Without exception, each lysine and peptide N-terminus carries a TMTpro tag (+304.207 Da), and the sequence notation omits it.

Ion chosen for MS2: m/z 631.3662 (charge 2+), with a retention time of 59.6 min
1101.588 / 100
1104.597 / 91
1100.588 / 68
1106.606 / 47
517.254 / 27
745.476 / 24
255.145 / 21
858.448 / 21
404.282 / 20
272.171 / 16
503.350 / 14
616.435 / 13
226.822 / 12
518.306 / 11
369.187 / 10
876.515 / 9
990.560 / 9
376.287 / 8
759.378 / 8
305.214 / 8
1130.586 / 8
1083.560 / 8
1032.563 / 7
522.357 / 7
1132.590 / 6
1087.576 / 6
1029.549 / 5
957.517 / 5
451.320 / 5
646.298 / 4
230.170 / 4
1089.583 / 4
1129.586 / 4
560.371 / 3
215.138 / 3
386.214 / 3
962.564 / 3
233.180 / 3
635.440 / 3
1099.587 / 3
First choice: VVIEMNPR
Match confidence: secure
Mods: only the fixed ones | Mass error: -0.5 ppm | Intensity explained: 35% | Cleavages seen: 6 of 7 | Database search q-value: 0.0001 | Measured neutral mass: 1260.718 Da | Residues whose order the peaks leave open: P7-R8
Fragment assignments: y4 = 517.25, b4 = 745.48, y2-NH3 = 255.15, y7 = 858.45, b1 = 404.28, y2 = 272.17, b2 = 503.35, b3 = 616.44, y3-NH3 = 369.19, b5 = 876.52, b6 = 990.56, a1 = 376.29, y6 = 759.38, whole tag = 305.21, y5 = 646.30, y3 = 386.21, a6 = 962.56

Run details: In terms of species, the sample is from Bdellovibrio bacteriovorus HD100. Experimental condition: strain: HD100 and K-12 MG1655; material: cell pellet; genotype: wild type; medium: Ca/HEPES buffer. The peptides result from digestion with trypsin. The mass spectrometer was Orbitrap Fusion Lumos.